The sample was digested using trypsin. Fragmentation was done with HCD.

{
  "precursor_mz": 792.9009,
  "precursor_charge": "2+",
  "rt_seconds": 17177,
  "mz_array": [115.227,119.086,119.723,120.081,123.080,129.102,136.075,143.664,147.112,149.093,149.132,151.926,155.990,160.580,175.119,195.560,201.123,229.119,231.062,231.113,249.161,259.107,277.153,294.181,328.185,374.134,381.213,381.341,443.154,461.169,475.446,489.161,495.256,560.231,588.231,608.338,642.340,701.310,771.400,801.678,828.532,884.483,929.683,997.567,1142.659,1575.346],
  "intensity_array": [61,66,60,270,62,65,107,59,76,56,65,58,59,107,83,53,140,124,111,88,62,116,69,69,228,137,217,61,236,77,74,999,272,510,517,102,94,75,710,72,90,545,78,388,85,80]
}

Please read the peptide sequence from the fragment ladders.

Precursor neutral mass is 1583.787 Da (m/z 792.9009, charge state 2+).

y ladder as read from the C-terminus, with water plus a proton (19.018) as the base:
y1 147.112: +128.094 = K
y2 294.181: +147.069 = F
y3 381.213: +87.032 = S
y4 495.256: +114.043 = N
y5 608.338: +113.082 = L/I
y6 771.400: +163.062 = Y
y7 884.483: +113.083 = L/I
y8 997.567: +113.084 = L/I
The whole peptide (MH+) lies 587.23 above the last y ion, matching a gap, not read here

Take a proton (1.007) as the start and read the b series from the N-terminus:
b2 259.107: +258.100 = possibly E + E
b3 374.134: +115.027 = D
b4 489.161: +115.027 = D
b5 588.231: +99.070 = V
b6 701.310: +113.079 = L/I

These steps get as far as <gap 258.100>DDVLLYLNSFK, leaving the gaps open. L is written for L/I.

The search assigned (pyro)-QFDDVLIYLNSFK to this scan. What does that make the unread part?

- (pyro)-QF: calculated 258.100, observed 258.100
Calculated mass 1583.787 Da; observed 1583.787 Da.

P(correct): 99%
Fragment matches:
120.081	immonium F
129.102	y1-H2O
136.075	immonium Y
147.112	y1
231.062	int DD
231.113	a2
259.107	b2
277.153	y2-NH3
294.181	y2
328.185	int DVL
374.134	b3
381.213	y3
461.169	a4
489.161	b4
495.256	y4
560.231	a5
588.231	b5
608.338	y5
701.310	b6
771.400	y6
884.483	y7
997.567	y8